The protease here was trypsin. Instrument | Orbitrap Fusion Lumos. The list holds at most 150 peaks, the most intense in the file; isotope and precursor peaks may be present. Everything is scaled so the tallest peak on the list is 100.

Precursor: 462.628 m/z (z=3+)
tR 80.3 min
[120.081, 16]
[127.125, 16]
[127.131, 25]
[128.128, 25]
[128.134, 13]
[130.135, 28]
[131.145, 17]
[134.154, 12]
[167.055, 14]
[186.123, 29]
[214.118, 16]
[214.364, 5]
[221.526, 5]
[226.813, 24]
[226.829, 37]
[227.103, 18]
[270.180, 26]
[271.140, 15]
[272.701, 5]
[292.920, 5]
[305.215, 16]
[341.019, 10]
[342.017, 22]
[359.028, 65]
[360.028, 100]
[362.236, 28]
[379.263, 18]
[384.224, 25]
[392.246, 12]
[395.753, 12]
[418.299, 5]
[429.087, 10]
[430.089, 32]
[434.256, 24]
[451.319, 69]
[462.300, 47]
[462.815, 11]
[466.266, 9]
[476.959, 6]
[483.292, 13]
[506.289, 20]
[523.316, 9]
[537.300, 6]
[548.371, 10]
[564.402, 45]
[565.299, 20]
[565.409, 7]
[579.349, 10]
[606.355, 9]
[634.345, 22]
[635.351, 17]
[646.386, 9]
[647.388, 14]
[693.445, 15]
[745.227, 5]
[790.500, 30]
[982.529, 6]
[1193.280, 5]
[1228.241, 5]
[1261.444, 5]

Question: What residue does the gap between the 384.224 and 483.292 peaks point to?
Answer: The gap is 99.068, which matches valine (V), residue mass 99.068.

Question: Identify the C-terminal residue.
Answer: Lysine, K.

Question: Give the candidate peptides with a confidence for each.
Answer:
1. NVGLVLPELK(+304.21), near certain, 99%

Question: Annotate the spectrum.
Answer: 451.319 y1, 564.402 y2, 693.445 y3, 790.500 y4, 395.753 y4++, 214.118 b2, 271.140 b3, 384.224 b4, 483.292 b5, 466.266 b5-NH3, 579.349 b6-NH3, 186.123 a2, 270.180 int VGL, 305.215 whole tag, 127.125 reporter, 127.131 reporter, 128.128 reporter, 128.134 reporter, 130.135 reporter, 131.145 reporter, 134.154 reporter, 565.409 y2 isotope

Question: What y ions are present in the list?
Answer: y1, y2, y3 and y4.

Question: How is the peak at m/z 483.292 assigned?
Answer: At m/z 483.292 the ion is b5, which denotes the first 5 residues (NVGLV), charge 1+.